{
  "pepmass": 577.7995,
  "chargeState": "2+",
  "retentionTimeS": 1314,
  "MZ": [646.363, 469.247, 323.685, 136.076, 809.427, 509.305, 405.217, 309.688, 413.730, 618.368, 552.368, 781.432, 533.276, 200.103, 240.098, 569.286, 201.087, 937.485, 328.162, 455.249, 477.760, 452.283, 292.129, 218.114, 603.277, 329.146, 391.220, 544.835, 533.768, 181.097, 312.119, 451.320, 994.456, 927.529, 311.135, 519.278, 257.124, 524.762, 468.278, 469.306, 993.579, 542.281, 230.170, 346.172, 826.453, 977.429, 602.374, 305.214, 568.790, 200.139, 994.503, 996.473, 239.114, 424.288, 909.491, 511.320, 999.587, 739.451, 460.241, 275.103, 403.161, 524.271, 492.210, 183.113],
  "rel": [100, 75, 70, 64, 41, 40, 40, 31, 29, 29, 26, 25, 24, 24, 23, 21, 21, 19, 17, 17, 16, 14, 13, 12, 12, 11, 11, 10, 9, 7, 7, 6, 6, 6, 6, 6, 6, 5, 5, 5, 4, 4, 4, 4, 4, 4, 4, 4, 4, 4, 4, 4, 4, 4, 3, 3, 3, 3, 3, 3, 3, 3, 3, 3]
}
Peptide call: (+304.21)-FGHYQQA
How sure: high, 99%
Formula: C47[13C]7H76N12[15N]2O14
Calculated mass: 1153.5841 Da
Mass error: +0.3 ppm
Backbone bonds with an ion: 6 of 6
Residues whose order the peaks leave open: none
Fragment matches:
b3+	646.363
b5++	469.247
imm. Y	136.076
b4+	809.427
b2+	509.305
b4++	405.217
a3+	618.368
a4+	781.432
b6++	533.276
y2-H2O+	200.103
prec-NH3++	569.286
y2-NH3+	201.087
b5+	937.485
y3-H2O+	328.162
b1+	452.283
internal-YQ	292.129
y2+	218.114
y3-NH3+	329.146
internal-QQ	257.124
b6-NH3++	524.762
y3+	346.172
whole tag	305.214
prec-H2O++	568.790
a1+	424.288
a5+	909.491
b5-H2O++	460.241
b6-H2O++	524.271
y4-NH3+	492.210

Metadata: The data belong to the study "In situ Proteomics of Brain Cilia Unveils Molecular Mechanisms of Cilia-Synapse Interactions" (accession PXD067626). In terms of species, the sample is from Mus musculus. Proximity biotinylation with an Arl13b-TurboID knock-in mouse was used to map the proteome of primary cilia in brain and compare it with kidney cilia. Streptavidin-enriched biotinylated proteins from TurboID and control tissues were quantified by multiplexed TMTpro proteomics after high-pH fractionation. Conditions of this sample: extract: streptavidin-enriched biotinylated proteins; fraction: fraction 5. Digested with trypsin. For these spectra the fragmentation method was HCD.